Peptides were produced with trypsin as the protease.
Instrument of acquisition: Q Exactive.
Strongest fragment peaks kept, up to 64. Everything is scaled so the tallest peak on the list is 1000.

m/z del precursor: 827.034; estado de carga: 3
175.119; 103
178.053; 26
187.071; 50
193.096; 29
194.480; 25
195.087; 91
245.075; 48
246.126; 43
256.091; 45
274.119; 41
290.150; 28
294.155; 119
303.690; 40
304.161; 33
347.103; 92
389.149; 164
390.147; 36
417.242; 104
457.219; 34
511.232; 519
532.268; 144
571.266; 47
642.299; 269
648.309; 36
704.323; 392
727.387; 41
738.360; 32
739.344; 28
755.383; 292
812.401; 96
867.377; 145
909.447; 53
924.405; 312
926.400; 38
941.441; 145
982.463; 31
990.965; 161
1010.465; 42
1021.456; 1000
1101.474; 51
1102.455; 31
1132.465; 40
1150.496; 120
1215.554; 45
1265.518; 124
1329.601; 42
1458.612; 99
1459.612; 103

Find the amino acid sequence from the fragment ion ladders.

For precursor m/z 827.034 and charge 3+: neutral mass 2478.080 Da.

With water plus a proton (19.018) as the starting point, the y ladder from the C-terminus reads:
y1 175.119: +156.101 = R
y2 304.161: +129.042 = E
y3 417.242: +113.081 = L/I
y4 532.268: +115.026 = D
y6 704.323: +172.055 = perhaps D + G (order unknown)
y7 867.377: +163.054 = Y
y8 924.405: +57.028 = G
y9 1021.456: +97.051 = P
y10 1150.496: +129.040 = E
y11 1265.518: +115.022 = D
Gap from the last y ion to MH+: 1213.57 = residues left unassigned

b ladder (N-terminus first), start = proton (1.007):
b2 195.087: +194.080 = perhaps G + H (order unknown)
b3 294.155: +99.068 = V
b4 457.219: +163.064 = Y
b5 571.266: +114.047 = N
b6 642.299: +71.033 = A
b7 755.383: +113.084 = L/I
b8 812.401: +57.018 = G
b9 941.441: +129.040 = E
b10 1101.474: +160.033 = C(+57.02)
b12 1329.601: +228.127 = perhaps D + L/I, or E + V (order unknown)

Across the two ladders, b 1101.474 to the complement of y 1265.518: 113.10 = L/I

The steps fix <gap 194.080>VYNALGEC(+57.02)LDEPGY<gap 172.055>DLER, where a mass stands for residues that they leave open. L = Leu or Ile.

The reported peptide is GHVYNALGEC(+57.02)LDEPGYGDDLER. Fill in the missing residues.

The gap of 194.080 is GH, calculated 194.080.
The gap of 172.055 is GD, calculated 172.048.
Its calculated mass is 2478.076 Da, and the precursor gives 2478.080.

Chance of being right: 0.99
Ion assignments:
- y1, 175.119
- internal GE, 187.071
- b2, 195.087
- internal DE, 245.075
- internal C(+57.02)L-CO, 246.126
- internal C(+57.02)L, 274.119
- b3, 294.155
- y2, 304.161
- internal GEC(+57.02), 347.103
- internal C(+57.02)LD, 389.149
- y3, 417.242
- b4, 457.219
- y9^2, 511.232
- y4, 532.268
- b5, 571.266
- b6, 642.299
- y6, 704.323
- a7, 727.387
- b7-NH3, 738.360
- b7, 755.383
- b8, 812.401
- y7, 867.377
- y8, 924.405
- b9, 941.441
- y9, 1021.456
- b10, 1101.474
- y10, 1150.496
- y11, 1265.518
- b12, 1329.601
- b13, 1458.612
- b13 iso1, 1459.612